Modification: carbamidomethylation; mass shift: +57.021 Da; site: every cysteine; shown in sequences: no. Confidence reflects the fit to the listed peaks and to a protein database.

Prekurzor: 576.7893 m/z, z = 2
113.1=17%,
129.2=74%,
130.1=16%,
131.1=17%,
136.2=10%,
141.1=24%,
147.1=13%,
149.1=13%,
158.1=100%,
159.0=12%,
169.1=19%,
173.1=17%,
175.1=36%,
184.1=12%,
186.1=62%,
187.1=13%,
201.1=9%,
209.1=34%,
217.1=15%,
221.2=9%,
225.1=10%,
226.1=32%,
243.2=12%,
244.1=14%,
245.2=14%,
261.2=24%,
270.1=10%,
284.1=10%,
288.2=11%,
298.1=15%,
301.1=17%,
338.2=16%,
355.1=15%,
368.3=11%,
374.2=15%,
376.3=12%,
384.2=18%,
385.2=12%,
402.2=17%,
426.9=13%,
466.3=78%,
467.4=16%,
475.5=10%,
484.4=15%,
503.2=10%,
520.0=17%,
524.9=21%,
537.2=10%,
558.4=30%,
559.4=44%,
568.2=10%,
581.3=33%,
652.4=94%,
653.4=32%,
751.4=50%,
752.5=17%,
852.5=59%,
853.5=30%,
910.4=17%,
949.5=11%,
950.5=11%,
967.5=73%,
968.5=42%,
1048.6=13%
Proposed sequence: NADTVADKYR (prob. 0.99)
Mods: none | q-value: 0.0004 | From protein: Uncharacterized protein (30M24.380, Q586P5) | Precursor neutral mass: 1151.564 Da | Order not shown by the fragments: none
Ions assigned:
158.1 → a2
652.4 → y5
466.3 → y3
967.5 → y8
186.1 → b2
852.5 → y7
751.4 → y6
968.5 → y8 13C
175.1 → y1
581.3 → y4
653.4 → y5 13C
853.5 → y7 13C
169.1 → b2-NH3
384.2 → b4-H2O
301.1 → b3
752.5 → y6 13C
520.0 → y9++
402.2 → b4
467.4 → y3 13C
338.2 → y2
484.4 → y8++
374.2 → a4
426.9 → y7++
376.3 → y6++
950.5 → y8-NH3 or a9
949.5 → y8-H2O
284.1 → b3-NH3
136.2 → imm Y

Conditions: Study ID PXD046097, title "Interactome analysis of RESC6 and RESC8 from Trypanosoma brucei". The analysed material came from Trypanosoma brucei. Experimental condition: strain: procyclic form 29-13; material: mitochondrial extract; extract: streptavidin pulldown of biotinylated proteins; genotype: RESC8-TurboID, RESC14 RNAi. The digestion used trypsin. Instrument = Orbitrap Fusion Lumos; fragmentation = HCD. Fragment m/z values are accurate only to about 0.5.